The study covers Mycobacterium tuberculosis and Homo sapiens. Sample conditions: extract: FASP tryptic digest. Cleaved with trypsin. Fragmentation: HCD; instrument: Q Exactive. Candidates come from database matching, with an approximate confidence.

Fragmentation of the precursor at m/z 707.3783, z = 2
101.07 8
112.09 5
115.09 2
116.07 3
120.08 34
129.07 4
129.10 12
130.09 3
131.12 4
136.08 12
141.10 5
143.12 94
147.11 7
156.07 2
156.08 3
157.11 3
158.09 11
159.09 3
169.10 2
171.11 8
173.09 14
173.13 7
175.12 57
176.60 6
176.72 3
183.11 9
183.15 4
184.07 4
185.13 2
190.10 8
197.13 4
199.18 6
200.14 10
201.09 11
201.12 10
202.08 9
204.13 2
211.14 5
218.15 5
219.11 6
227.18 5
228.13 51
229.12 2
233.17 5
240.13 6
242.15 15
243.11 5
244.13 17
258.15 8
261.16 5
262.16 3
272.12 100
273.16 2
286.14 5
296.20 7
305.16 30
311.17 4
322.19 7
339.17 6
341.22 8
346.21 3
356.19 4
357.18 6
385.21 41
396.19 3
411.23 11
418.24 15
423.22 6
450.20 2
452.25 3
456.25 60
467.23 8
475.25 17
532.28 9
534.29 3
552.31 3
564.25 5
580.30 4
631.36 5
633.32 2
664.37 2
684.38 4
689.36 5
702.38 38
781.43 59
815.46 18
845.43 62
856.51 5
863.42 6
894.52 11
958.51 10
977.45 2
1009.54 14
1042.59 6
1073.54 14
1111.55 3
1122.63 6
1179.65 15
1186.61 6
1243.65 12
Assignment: [+57.0215]-IGLDLPALNM[+15.9949]QR
Assignment confidence: good
Modified residues: carbamidomethylation on the N-terminus and oxidation on M10
Formula: C60H104N18O19S
Monoisotopic mass: 1412.7446 Da
Error: -1.8 ppm
Cleavages seen: 7 of 11
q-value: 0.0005
Source protein: Myeloperoxidase (MPO, P05164)
Neutral mass: 1412.742 Da
Identified fragments:
175.12 y1
564.25 y4
845.43 y7
423.22 y7^2+
958.51 y8
1073.54 y9
1186.61 y10
1243.65 y11
171.11 b1
228.13 b2
341.22 b3
456.25 b4
157.11 y1-H2O
158.09 y1-NH3
684.38 y6-CH4SO
781.43 y7-CH4SO
894.52 y8-CH4SO
1009.54 y9-CH4SO
1122.63 y10-CH4SO
1179.65 y11-CH4SO
143.12 a1
200.14 a2
286.14 internal-GLD
101.07 imm Q
112.09 imm R-NH3